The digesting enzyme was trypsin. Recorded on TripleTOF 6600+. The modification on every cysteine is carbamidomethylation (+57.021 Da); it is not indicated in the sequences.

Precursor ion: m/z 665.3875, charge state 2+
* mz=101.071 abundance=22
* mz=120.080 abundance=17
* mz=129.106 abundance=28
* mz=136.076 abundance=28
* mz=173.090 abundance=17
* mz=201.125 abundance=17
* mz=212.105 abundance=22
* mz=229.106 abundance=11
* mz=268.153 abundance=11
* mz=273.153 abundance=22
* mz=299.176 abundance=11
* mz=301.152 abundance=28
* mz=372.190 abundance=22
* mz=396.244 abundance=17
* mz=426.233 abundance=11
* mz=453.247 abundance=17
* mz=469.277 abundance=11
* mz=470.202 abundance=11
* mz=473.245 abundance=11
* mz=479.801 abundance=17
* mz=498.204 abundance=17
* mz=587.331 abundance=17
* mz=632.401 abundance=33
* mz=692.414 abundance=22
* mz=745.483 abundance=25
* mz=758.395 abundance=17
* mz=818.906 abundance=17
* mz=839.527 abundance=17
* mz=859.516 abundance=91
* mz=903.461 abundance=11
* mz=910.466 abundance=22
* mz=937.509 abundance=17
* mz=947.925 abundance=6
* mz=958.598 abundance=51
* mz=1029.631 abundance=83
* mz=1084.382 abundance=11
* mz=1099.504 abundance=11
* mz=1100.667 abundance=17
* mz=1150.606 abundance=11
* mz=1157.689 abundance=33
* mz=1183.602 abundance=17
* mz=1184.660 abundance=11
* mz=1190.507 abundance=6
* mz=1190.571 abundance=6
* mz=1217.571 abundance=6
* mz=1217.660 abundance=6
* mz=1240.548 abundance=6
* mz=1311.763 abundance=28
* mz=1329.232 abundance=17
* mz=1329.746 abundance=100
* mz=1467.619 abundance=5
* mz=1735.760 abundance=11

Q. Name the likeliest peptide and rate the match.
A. ATGAAVNIASTLLK, confident

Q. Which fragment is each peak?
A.
859.516	y(8)
1029.631	y(10)
958.598	y(9)
632.401	y(6)
1157.689	y(12)
301.152	b(4)
745.483	y(7)
212.105	b(3)-H2O
372.190	b(5)
173.090	b(2)
453.247	b(6)-H2O
479.801	y(9) 2+
1100.667	y(11)